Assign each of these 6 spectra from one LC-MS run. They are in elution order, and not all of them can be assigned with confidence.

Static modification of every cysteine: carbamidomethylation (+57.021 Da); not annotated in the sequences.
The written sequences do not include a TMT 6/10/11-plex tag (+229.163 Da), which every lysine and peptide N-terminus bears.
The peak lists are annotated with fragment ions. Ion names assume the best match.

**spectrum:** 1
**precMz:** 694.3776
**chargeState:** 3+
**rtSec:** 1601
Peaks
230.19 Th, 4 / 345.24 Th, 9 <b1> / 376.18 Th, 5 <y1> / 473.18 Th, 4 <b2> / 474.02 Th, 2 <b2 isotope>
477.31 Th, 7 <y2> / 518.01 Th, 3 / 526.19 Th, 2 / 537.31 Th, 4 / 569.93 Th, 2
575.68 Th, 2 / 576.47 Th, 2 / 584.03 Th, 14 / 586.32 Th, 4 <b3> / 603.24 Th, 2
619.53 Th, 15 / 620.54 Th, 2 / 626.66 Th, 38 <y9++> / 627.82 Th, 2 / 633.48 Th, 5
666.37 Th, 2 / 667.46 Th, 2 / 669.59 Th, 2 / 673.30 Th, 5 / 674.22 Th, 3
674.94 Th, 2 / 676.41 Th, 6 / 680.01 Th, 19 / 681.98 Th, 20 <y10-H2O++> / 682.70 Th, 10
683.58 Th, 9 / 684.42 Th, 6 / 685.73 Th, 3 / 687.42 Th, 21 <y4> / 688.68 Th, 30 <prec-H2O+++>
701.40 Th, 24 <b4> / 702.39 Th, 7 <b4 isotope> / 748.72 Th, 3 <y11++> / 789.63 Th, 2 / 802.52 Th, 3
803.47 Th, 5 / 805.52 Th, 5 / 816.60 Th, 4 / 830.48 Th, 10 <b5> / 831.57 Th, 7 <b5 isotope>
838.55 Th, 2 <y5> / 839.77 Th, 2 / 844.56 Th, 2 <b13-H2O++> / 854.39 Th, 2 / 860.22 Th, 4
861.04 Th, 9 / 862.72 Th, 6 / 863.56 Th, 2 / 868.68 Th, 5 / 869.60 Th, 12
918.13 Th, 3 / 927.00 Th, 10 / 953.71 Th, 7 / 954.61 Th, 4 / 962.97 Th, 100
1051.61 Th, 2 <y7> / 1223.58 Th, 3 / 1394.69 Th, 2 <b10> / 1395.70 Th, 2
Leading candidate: DQLDETVNVEPLTK and a sodium ion in place of a proton (+21.982 Da), position not fixed by the fragments
Reliability: 90%
Also possible: none close
Protein: Dynactin subunit 1 (DCTN1, Q14203)

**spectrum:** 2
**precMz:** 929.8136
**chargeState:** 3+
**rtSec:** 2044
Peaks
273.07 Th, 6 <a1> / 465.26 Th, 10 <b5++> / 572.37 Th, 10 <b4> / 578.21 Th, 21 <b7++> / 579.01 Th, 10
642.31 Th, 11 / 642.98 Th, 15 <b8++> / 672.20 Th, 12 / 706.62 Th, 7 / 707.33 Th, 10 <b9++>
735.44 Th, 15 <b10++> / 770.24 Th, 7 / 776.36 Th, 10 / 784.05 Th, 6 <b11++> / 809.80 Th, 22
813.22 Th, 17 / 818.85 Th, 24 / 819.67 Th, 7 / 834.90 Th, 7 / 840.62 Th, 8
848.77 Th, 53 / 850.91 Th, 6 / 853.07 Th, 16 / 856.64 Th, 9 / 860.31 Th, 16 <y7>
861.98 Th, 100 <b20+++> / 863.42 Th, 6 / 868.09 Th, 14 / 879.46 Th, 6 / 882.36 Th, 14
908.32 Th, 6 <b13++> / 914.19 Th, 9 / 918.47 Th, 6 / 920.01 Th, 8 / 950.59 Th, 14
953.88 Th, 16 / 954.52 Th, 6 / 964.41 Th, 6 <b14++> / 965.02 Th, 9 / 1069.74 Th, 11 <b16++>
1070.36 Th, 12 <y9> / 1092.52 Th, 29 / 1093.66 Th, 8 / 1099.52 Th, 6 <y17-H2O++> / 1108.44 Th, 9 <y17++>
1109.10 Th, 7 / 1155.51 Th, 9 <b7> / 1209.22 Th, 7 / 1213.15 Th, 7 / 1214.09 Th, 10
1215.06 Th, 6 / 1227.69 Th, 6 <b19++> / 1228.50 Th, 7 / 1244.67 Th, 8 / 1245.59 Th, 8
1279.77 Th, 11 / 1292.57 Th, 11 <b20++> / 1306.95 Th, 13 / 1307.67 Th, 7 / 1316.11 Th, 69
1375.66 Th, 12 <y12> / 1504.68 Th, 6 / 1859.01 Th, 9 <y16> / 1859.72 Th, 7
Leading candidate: AAAEKPEEQGPEPLPISTQEW with a sodium ion in place of a proton (+21.982 Da) (unlocalised)
Reliability: 90%
Also possible: none close
Protein: SIN3-HDAC complex-associated factor (SINHCAF, Q9NP50)

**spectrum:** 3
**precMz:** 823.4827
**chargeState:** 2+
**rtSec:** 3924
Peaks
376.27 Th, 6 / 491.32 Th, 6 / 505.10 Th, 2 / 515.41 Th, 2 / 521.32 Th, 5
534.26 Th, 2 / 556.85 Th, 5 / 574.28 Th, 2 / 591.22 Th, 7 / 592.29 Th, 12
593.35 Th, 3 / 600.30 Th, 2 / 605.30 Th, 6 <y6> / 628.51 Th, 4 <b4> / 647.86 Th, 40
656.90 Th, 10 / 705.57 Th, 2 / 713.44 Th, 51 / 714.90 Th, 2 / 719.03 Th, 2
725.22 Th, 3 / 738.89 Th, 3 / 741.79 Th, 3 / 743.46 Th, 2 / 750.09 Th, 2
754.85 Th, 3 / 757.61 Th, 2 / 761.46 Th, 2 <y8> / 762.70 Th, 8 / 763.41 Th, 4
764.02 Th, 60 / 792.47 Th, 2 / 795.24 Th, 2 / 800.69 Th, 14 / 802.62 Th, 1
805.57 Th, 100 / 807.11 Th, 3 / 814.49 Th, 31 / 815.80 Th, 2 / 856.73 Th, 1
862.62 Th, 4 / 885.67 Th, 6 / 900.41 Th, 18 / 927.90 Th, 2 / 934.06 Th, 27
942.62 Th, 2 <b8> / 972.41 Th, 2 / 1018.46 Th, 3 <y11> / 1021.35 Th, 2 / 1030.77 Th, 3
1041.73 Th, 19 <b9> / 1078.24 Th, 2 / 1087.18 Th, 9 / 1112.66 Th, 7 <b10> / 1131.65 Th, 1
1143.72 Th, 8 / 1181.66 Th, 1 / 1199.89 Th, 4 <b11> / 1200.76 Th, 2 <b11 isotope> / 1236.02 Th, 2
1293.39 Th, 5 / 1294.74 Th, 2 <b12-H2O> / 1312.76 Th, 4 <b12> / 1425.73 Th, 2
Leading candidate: TALLDAAGVASLLTT
Reliability: 90%
Also possible: none close
Mods: only the fixed ones
Share of listed intensity explained: 10%
Cleavages seen: 7 of 14
Protein: 60 kDa heat shock protein, mitochondrial (HSPD1, P10809)
Peptide ends: one end was not made by the enzyme

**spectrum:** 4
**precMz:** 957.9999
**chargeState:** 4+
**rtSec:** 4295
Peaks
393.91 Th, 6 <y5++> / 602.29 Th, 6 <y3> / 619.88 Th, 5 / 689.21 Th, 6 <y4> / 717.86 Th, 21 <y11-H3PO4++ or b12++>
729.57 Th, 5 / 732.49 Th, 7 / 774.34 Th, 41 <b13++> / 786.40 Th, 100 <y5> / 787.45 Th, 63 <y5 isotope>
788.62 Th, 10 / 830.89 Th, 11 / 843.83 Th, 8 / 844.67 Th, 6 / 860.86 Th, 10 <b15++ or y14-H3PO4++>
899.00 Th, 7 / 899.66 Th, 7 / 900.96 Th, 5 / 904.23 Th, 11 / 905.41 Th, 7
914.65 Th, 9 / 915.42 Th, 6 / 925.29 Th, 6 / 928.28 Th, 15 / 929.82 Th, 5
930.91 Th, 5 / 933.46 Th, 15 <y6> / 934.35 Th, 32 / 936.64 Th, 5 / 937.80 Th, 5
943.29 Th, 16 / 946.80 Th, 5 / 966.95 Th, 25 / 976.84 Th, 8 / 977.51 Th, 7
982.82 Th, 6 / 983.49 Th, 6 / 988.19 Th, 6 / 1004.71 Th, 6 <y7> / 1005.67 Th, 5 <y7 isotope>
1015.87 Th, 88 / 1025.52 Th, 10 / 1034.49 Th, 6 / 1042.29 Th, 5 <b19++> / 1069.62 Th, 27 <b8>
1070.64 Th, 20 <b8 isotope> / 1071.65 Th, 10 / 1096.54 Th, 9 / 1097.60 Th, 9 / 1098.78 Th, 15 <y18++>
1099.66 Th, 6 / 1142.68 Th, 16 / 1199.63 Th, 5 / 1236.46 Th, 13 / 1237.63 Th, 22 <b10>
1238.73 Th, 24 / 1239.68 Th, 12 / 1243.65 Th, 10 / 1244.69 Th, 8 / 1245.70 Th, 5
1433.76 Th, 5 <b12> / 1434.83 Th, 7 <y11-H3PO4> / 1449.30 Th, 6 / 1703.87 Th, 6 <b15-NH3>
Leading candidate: ILDPNTGEPAPVLSSPPPADVS(+79.97)TFLAFPSPEK
Reliability: 40%
Also possible: ILDPNTGEPAPVLSS(+79.97)PPPADVSTFLAFPSPEK (35%); ILDPNTGEPAPVLS(+79.97)SPPPADVSTFLAFPSPEK (5%)
The peaks do not settle the modification site.

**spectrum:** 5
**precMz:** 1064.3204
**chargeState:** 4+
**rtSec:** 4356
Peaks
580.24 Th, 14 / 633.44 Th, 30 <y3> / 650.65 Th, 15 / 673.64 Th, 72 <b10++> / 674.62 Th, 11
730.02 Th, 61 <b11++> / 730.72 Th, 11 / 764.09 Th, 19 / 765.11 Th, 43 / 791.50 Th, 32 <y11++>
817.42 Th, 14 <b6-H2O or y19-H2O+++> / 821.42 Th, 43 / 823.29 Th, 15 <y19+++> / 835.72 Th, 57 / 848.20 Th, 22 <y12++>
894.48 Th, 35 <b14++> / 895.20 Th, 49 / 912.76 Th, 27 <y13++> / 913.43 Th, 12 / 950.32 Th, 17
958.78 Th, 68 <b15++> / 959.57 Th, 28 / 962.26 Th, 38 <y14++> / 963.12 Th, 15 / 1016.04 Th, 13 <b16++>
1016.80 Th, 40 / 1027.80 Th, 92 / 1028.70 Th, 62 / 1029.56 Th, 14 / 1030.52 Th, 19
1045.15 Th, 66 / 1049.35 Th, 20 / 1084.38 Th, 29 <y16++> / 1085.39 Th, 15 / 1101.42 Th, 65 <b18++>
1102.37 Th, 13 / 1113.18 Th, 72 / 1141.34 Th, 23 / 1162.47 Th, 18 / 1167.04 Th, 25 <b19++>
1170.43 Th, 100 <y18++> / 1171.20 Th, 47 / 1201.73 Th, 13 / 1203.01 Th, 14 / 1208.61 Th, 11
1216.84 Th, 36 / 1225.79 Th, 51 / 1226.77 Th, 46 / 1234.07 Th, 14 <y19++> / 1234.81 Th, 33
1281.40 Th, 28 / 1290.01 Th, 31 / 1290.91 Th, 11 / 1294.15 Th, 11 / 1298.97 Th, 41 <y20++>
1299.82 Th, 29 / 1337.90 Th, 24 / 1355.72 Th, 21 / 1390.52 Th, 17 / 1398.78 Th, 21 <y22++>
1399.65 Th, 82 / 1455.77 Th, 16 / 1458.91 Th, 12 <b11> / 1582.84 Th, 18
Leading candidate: LLGHGQPLNWISLEQN(+0.98)GIMVELPQLTIHQMPCK
Reliability: 80%
Also possible: LLGHGQPLNWISLEQ(+0.98)NGIMVELPQLTIHQMPCK (5%)
The peaks do not settle the modification site.
Protein: Plasma alpha-L-fucosidase (FUCA2, Q9BTY2)

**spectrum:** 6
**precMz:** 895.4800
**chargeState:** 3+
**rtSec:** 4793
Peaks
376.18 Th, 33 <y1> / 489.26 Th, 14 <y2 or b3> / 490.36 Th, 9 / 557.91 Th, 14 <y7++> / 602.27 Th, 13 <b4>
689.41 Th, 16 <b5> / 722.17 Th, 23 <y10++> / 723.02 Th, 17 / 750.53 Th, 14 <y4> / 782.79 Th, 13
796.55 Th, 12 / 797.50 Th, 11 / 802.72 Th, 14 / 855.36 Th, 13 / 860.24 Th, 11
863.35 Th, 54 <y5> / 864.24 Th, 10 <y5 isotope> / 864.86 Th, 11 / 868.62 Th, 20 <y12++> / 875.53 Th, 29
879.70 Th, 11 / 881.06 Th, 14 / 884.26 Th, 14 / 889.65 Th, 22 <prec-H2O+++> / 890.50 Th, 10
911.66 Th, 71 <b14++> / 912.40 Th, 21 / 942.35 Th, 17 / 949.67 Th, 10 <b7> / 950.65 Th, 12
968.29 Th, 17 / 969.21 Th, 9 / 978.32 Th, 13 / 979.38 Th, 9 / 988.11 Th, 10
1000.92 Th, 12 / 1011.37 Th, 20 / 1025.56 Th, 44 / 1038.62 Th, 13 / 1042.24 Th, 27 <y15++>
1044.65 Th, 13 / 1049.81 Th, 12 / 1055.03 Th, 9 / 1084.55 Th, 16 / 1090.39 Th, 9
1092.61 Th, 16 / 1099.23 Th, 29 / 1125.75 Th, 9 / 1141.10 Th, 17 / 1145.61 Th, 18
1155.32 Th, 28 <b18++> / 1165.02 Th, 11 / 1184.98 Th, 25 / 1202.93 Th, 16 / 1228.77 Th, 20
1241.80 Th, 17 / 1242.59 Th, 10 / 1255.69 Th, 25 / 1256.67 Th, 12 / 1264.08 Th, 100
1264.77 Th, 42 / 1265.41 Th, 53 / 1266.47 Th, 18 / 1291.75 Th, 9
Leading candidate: STAISLFYELSENDLNFIK plus a sodium ion in place of a proton (+21.982 Da), site not determined
Reliability: 90%
Also possible: none close
Protein: Elongation factor 2 (EEF2, P13639)

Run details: The sample derives from Homo sapiens. Experimental condition: material: cell line lysate. Proteolytic enzyme: trypsin. Spectra from Orbitrap Fusion, fragmentation method CID. The fragment scans are low resolution (about ±0.5 m/z).